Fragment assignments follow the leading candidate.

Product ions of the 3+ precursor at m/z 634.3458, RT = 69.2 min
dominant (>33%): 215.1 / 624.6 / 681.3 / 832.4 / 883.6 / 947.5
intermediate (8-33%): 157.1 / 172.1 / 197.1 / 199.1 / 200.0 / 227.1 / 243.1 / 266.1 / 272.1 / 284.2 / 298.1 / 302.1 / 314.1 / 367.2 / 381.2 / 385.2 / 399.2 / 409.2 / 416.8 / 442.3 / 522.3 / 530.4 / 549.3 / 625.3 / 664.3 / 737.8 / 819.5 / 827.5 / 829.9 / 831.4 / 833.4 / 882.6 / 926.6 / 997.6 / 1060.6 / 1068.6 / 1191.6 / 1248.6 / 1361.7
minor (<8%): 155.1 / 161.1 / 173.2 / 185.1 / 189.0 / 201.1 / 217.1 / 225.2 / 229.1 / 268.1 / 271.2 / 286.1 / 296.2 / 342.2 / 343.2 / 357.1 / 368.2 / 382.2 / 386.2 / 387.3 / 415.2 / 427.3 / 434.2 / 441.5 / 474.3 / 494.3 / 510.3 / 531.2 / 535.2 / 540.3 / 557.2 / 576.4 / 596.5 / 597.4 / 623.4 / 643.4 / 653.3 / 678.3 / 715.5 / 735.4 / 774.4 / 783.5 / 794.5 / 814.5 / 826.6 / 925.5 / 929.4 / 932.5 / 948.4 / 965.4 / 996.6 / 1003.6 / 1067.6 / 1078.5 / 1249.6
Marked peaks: 155.1 -> y1 | 215.1 -> a2 | 225.2 -> b2-H2O | 243.1 -> b2 | 266.1 -> y2-H2O | 284.2 -> y2 | 296.2 -> b3-H2O | 314.1 -> b3 | 381.2 -> y3-H2O | 399.2 -> y3 | 409.2 -> b4-H2O | 416.8 -> y7 2+ or y11 3+ | 427.3 -> b4 | 474.3 -> y8 2+ | 522.3 -> b5-H2O | 540.3 -> b5 | 596.5 -> y10 2+ | 624.6 -> y11 2+ | 653.3 -> b6 | 664.3 -> y5 | 681.3 -> y12 2+ | 735.4 -> y6 | 737.8 -> y13 2+ | 794.5 -> y14 2+ | 814.5 -> y7-H2O | 829.9 -> y15 2+ | 832.4 -> y7 | 833.4 -> y7 M+1 | 947.5 -> y8 | 948.4 -> y8 M+1 | 1060.6 -> y9 | 1191.6 -> y10 | 1248.6 -> y11 | 1249.6 -> y11 M+1 | 1361.7 -> y12
Proposed sequence: ELAILLGMLDPAEK[+8.0142]DEK[+8.0142]
Posterior probability: 99%
Modified residues: a heavy SILAC label on K14 and a heavy SILAC label on K17
Chemical formula: C71[13C]12H141N15[15N]4O28S
Bonds covered: 14 of 16
Protein match: Peroxiredoxin-6 (PRDX6, P30041)
Position in protein: 109-125
Order taken from the database: E1-L2, E13-K14

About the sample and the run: This sample is of Homo sapiens origin. Recorded for this sample: strain: HEK293 Flp-In T-REx; material: whole cell lysate; medium: SILAC DMEM high glucose with 10% dialyzed FBS; time: 72 h after siRNA transfection; silac mix: TRABD siRNA versus non-targeting siRNA. Protease: trypsin. Fragmentation was carried out by HCD, with Orbitrap Ascend as the instrument. Fragments were measured at unit resolution, so match them within 0.5 m/z.